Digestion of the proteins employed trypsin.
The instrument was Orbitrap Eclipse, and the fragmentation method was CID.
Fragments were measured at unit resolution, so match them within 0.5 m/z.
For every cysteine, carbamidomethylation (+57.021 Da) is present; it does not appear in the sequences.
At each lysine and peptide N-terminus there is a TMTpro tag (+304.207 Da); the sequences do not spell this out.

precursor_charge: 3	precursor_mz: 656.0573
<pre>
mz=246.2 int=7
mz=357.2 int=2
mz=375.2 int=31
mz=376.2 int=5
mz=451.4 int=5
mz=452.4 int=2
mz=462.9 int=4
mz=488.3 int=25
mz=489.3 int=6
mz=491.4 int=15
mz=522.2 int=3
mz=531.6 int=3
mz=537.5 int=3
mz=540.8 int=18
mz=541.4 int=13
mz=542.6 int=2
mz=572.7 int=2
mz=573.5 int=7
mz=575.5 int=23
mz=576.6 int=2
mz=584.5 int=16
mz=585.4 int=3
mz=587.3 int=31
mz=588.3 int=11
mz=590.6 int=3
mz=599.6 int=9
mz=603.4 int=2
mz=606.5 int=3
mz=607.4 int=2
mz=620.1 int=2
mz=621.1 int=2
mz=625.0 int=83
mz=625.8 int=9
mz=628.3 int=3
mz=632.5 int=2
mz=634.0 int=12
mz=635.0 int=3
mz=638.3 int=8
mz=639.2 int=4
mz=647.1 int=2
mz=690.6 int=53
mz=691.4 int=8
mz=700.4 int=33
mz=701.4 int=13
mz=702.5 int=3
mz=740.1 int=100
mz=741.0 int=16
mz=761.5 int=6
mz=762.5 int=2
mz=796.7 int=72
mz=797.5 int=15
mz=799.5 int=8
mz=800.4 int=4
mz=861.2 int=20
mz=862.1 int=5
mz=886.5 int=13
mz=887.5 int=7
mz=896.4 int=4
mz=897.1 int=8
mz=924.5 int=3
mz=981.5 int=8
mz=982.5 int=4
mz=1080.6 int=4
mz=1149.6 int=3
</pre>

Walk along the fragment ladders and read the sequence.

Precursor: m/z 656.0573; charge: 3+; neutral mass: 1965.150 Da.

With water plus a proton (19.018) as the starting point, the y ladder from the C-terminus reads:
y2 246.2: +227.2 = a gap that could be A + R, or L/I + N, or Q + V
y3 375.2: +129.0 = E
y4 488.3: +113.1 = L/I
y5 587.3: +99.0 = V
y6 700.4: +113.1 = L/I
y7 799.5: +99.1 = V
y8 886.5: +87.0 = S
What remains between the final y ion and the whole peptide (MH+)? 1079.7 = residues not identified by this step

b series, read from the N-terminus, starting from a proton (1.007):
b? 632.5: +631.5 = residues not identified by this step
b? 761.5: +129.0 = E
b? 924.5: +163.0 = Y
b? 981.5: +57.0 = G
b? 1080.6: +99.1 = V

The steps fix [631.5]EYGVSVLVLE[227.2], where a mass stands for residues that they leave open. Each L may be isoleucine.

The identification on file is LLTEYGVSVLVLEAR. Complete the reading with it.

631.5 Da is (+304.21)-LLT, whose residues add up to 631.423.
227.2 Da is AR, whose residues add up to 227.138.
Calculated mass 1965.147 Da; observed 1965.150 Da.

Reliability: 99%
Annotated peaks:
740.1: b11 2+
625.0: b9-H2O 2+
796.7: b12 2+
690.6: b10 2+
700.4: y6
375.2: y3
587.3: y5
488.3: y4
575.5: b8-H2O 2+
861.2: b13 2+
540.8: b7 2+
584.5: b8 2+
491.4: b6 2+
886.5: y8
701.4: y6 13C
634.0: b9 2+
588.3: y5 13C
799.5: y7
981.5: b6
246.2: y2
489.3: y4 13C
761.5: b4
376.2: y3 13C
982.5: b6 13C
800.4: y7 13C
1080.6: b7
1149.6: b8-H2O
924.5: b5
357.2: y3-H2O
603.4: y11 2+
762.5: b4 13C
632.5: b3